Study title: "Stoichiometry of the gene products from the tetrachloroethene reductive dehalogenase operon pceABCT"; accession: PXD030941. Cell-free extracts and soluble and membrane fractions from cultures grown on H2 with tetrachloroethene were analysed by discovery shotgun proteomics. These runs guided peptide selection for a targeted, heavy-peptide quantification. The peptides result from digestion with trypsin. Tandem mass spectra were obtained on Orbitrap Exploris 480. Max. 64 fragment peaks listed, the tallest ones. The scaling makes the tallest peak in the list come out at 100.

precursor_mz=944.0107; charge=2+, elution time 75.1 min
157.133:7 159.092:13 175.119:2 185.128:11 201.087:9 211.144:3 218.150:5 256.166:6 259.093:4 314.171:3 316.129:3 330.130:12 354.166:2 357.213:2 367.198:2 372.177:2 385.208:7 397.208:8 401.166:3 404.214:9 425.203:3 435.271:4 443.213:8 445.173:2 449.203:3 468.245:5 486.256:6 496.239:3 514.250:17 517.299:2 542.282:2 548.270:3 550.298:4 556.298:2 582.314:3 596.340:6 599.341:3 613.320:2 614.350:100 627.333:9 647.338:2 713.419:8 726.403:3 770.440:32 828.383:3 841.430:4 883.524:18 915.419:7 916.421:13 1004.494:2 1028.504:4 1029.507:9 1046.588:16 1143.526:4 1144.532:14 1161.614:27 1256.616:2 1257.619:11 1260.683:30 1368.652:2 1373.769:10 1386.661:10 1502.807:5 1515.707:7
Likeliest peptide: ALAEEIVDYLGVPLGEAK (99%)
Modified residues: none
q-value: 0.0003
Observed mass: 1886.007 Da
Order not shown by the fragments: A1-L2, G15-E16, A17-K18
Ion assignments: y2 218.150, y4 404.214, y5 517.299, y6 614.350, y7 713.419, y8 770.440, y9 883.524, y10 1046.588, y11 1161.614, y12 1260.683, y13 1373.769, y14 1502.807, b2 185.128, b3 256.166, b4 385.208, b5 514.250, b6 627.333, b7 726.403, b8 841.430, b9 1004.494, y6-H2O 596.340, b4-H2O 367.198, b5-H2O 496.239, a2 157.133, a4 357.213, a5 486.256, a6 599.341, internal-AE 201.087, internal-PL 211.144, internal-EE 259.093, internal-LAE 314.171, internal-AEE 330.130, internal-EEI-H2O 354.166, internal-EEI 372.177, internal-PLGE 397.208, internal-LAEE 443.213, internal-DYLG 449.203, internal-PLGEA 468.245
Probable second peptide in the scan: ALWEELDISYDDFIR [z=2] - y1 175.119, y3 435.271, y4 550.298, y6 828.383, y7 915.419, y8 1028.504, y9 1143.526, y10 1256.616